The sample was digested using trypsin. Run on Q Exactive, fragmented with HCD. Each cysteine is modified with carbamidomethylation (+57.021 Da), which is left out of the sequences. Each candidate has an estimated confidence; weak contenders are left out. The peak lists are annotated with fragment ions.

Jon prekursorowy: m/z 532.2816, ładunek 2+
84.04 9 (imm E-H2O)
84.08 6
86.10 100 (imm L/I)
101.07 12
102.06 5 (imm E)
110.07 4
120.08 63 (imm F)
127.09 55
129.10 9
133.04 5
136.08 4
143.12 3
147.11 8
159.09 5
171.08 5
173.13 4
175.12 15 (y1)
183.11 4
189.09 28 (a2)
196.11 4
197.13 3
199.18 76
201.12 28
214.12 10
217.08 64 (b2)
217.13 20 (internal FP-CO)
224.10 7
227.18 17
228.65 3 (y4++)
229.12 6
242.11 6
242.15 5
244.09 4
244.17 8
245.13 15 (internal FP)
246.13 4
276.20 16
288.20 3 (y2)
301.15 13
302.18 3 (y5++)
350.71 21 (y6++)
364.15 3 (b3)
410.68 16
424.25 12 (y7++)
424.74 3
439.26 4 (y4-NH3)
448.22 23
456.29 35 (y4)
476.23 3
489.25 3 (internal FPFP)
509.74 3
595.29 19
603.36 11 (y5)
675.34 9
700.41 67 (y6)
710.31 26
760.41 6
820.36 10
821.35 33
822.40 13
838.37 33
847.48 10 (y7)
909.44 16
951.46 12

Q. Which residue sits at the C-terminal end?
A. Arginine, written R.

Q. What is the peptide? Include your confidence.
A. SEFPFPAIR
Confidence: confident, 99%

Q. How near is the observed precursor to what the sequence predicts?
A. A theoretical m/z of 532.2822 puts the error at -1.1 ppm.

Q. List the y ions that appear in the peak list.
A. y1, y2, y4, y5, y6 and y7.

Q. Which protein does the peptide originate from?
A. Cytochrome c oxidase subunit 4 (PSYICH_LOCUS12651, A0A9P0D1C5), residues 52 to 60.